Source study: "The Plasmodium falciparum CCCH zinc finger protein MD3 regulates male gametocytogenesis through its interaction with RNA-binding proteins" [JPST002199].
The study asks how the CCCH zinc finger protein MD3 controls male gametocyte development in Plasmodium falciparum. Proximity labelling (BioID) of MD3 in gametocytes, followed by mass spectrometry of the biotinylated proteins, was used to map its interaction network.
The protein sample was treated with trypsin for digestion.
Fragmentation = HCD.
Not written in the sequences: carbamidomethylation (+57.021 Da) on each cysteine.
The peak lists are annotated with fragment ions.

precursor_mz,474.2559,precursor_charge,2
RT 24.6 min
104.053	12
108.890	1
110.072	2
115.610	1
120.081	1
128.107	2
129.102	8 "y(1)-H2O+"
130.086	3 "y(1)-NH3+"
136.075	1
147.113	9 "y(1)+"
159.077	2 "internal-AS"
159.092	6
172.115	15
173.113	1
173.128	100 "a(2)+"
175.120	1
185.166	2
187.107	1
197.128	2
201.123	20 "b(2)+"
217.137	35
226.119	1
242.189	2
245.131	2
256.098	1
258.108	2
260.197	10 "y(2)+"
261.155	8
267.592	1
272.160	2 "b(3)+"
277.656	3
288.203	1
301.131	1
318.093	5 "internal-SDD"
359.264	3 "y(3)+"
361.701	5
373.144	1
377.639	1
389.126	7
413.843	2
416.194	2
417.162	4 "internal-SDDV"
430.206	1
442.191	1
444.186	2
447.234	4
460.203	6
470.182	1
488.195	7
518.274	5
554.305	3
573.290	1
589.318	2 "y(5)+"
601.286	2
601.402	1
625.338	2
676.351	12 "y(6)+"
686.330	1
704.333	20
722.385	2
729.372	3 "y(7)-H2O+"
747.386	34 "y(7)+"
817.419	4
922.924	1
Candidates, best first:
* SLASDDVLK (secure)
Mods: none
Formula: C40H70N10O16
Theoretical neutral mass: 946.4971 Da
Explained intensity: 53%
Bond coverage: 6 of 8
Observed mass: 946.497 Da
Order not fixed by the main ion series: S1-L2
Probably mixed in: MIGEAWNK [z=2] - b(2)+ 245.13, y(2)+ 261.16, y(3)+ 447.23, y(4)+ 518.27, y(6)+ 704.33, y(7)+ 817.42